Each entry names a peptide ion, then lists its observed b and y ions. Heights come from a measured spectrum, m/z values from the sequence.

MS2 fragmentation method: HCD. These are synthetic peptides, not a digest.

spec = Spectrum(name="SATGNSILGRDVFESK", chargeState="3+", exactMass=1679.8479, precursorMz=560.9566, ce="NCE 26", peak_list=[(147.11, 2, "y1"), (159.08, 18, "b2"), (234.14, 9, "y2"), (260.12, 4, "b3"), (469.24, 4, "y8++"), (510.26, 2, "y4"), (525.78, 6, "y9++"), (582.32, 4, "y10++"), (609.32, 2, "y5"), (625.84, 10, "y11++"), (682.86, 13, "y12++"), (711.37, 40, "y13++"), (724.35, 1, "y6"), (761.90, 100, "y14++"), (797.42, 5, "y15++")])

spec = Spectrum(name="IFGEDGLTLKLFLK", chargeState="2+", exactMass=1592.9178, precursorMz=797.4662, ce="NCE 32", peak_list=[(147.11, 71, "y1"), (260.20, 45, "y2"), (261.16, 62, "b2"), (318.18, 34, "b3"), (407.27, 20, "y3"), (520.35, 31, "y4"), (562.25, 15, "b5"), (574.36, 23, "y10++"), (648.44, 25, "y5"), (667.39, 69, "y12++"), (740.92, 72, "y13++"), (761.53, 16, "y6"), (862.58, 53, "y7"), (975.66, 14, "y8"), (1032.68, 42, "y9"), (1074.58, 19, "b10"), (1147.71, 40, "y10"), (1187.67, 27, "b11"), (1333.77, 100, "y12")])

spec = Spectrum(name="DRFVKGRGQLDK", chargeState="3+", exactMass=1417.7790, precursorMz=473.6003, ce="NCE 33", peak_list=[(147.11, 25, "y1"), (262.14, 11, "y2"), (272.14, 5, "b2"), (387.22, 2, "y7++"), (419.20, 3, "b3"), (430.25, 4, "b7++"), (451.26, 2, "y8++"), (500.80, 2, "y9++"), (518.27, 4, "b4"), (522.79, 13, "b9++"), (560.30, 2, "y5"), (574.33, 4, "y10++"), (579.33, 30, "b10++"), (636.84, 100, "b11++"), (773.43, 2, "y7")])

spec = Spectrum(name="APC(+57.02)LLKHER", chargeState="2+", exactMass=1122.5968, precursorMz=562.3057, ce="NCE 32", peak_list=[(169.10, 9, "b2"), (175.12, 16, "y1"), (304.16, 8, "y2"), (329.13, 18, "b3"), (398.25, 3, "y6++"), (441.22, 26, "y3"), (442.21, 11, "b4"), (478.26, 28, "y7++"), (526.79, 100, "y8++"), (555.30, 5, "b5"), (569.32, 32, "y4"), (682.40, 33, "y5"), (683.39, 9, "b6"), (795.48, 30, "y6"), (949.49, 3, "b8"), (955.51, 35, "y7"), (1052.57, 2, "y8")])

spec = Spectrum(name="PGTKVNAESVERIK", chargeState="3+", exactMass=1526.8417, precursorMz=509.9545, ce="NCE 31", peak_list=[(147.11, 85, "y1"), (155.08, 25, "b2"), (242.15, 8, "b5++"), (256.13, 12, "b3"), (260.20, 21, "y2"), (322.71, 7, "y5++"), (334.69, 8, "b7++"), (366.22, 17, "y6++"), (384.22, 12, "b4"), (399.21, 34, "b8++"), (416.30, 12, "y3"), (430.75, 10, "y7++"), (442.73, 13, "b9++"), (466.26, 12, "y8++"), (483.29, 16, "b5"), (523.29, 9, "y9++"), (545.34, 44, "y4"), (572.82, 12, "y10++"), (597.34, 10, "b6"), (634.83, 19, "b12++"), (636.87, 12, "y11++"), (644.41, 31, "y5"), (668.37, 10, "b7"), (687.39, 20, "y12++"), (691.38, 21, "b13++"), (715.90, 93, "y13++"), (731.44, 100, "y6"), (860.48, 27, "y7"), (884.45, 9, "b9"), (931.52, 11, "y8"), (1045.56, 9, "y9")])

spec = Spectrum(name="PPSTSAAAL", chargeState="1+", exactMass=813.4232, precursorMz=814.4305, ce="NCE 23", peak_list=[(195.11, 2, "b2"), (282.14, 10, "b3"), (383.19, 13, "b4"), (470.22, 15, "b5"), (533.29, 4, "y6"), (541.26, 35, "b6"), (612.30, 81, "b7"), (620.33, 7, "y7"), (683.34, 100, "b8"), (717.38, 23, "y8")])

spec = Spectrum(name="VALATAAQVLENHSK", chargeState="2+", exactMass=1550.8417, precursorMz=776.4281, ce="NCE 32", peak_list=[(147.11, 16, "y1"), (171.11, 79, "b2"), (234.14, 24, "y2"), (284.20, 100, "b3"), (355.23, 30, "b4"), (371.20, 26, "y3"), (456.28, 12, "b5"), (485.25, 40, "y4"), (513.27, 7, "y9++"), (527.32, 19, "b6"), (548.79, 7, "y10++"), (598.36, 12, "b7"), (599.31, 19, "y11++"), (614.29, 44, "y5"), (634.83, 16, "y12++"), (691.38, 24, "y13++"), (726.41, 10, "b8"), (726.89, 11, "y14++"), (727.37, 78, "y6"), (825.48, 6, "b9"), (826.44, 51, "y7"), (954.50, 46, "y8"), (1025.54, 100, "y9"), (1096.57, 84, "y10"), (1197.62, 89, "y11"), (1268.66, 45, "y12"), (1381.74, 9, "y13")])

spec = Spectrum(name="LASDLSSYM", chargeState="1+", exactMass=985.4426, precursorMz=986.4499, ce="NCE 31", peak_list=[(150.06, 3, "y1"), (185.13, 29, "b2"), (272.16, 16, "b3"), (313.12, 28, "y2"), (387.19, 100, "b4"), (400.15, 4, "y3"), (487.19, 4, "y4"), (500.27, 33, "b5"), (587.30, 13, "b6"), (600.27, 2, "y5"), (674.34, 8, "b7"), (837.40, 4, "b8")])

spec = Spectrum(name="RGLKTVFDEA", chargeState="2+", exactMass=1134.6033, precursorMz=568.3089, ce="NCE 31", peak_list=[(219.10, 11, "y2"), (278.68, 2, "b5++"), (327.21, 8, "b3"), (328.22, 7, "b6++"), (334.12, 14, "y3"), (401.75, 16, "b7++"), (455.31, 23, "b4"), (459.26, 100, "b8++"), (481.19, 11, "y4"), (523.79, 36, "b9++"), (556.36, 15, "b5"), (655.42, 42, "b6"), (802.49, 40, "b7"), (809.40, 3, "y7"), (917.52, 34, "b8"), (1046.56, 2, "b9")])